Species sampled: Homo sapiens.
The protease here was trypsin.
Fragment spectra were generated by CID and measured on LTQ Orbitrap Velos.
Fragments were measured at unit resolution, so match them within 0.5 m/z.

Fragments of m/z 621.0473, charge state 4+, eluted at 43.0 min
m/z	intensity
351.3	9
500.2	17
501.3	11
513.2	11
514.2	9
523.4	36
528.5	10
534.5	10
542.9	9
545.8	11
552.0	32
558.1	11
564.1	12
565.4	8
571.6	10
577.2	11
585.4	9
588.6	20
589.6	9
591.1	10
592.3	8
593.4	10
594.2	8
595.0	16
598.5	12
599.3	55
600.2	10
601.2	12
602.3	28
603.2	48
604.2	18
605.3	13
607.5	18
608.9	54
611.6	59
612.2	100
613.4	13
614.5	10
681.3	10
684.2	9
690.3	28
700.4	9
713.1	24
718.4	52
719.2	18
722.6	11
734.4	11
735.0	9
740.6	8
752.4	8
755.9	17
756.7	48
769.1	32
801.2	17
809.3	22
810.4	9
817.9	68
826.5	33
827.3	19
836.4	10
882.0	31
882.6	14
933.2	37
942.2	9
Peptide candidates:
  DRDLVTEDTGVRNEAQEEIYK isolated at M+1 [75%]
  DRDLVTEDTGVRN(+0.98)EAQEEIYK [5%]
Source protein: Nucleolar GTP-binding protein 2 (GNL2, Q13823)
Neutral mass: 2480.160 Da (M+1 peak)
Ion assignments (first sequence):
351.3	9	n/a
500.2	17	b4+
501.3	11	n/a
513.2	11	n/a
514.2	9	n/a
523.4	36	b9++
528.5	10	n/a
534.5	10	n/a
542.9	9	n/a
545.8	11	n/a
552.0	32	b10++ or y4+
558.1	11	n/a
564.1	12	n/a
565.4	8	n/a
571.6	10	n/a
577.2	11	n/a
585.4	9	n/a
588.6	20	n/a
589.6	9	n/a
591.1	10	n/a
592.3	8	n/a
593.4	10	n/a
594.2	8	n/a
595.0	16	n/a
598.5	12	n/a
599.3	55	b5+
600.2	10	b5+ isotope
601.2	12	n/a
602.3	28	n/a
603.2	48	n/a
604.2	18	n/a
605.3	13	n/a
607.5	18	n/a
608.9	54	n/a
611.6	59	n/a
612.2	100	n/a
613.4	13	n/a
614.5	10	n/a
681.3	10	y5+
684.2	9	n/a
690.3	28	n/a
700.4	9	b6+
713.1	24	n/a
718.4	52	y12++
719.2	18	n/a
722.6	11	n/a
734.4	11	n/a
735.0	9	n/a
740.6	8	n/a
752.4	8	n/a
755.9	17	n/a
756.7	48	n/a
769.1	32	y13++
801.2	17	n/a
809.3	22	y6+
810.4	9	y6+ isotope
817.9	68	n/a
826.5	33	y14++
827.3	19	n/a
836.4	10	b15++
882.0	31	n/a
882.6	14	n/a
933.2	37	n/a
942.2	9	n/a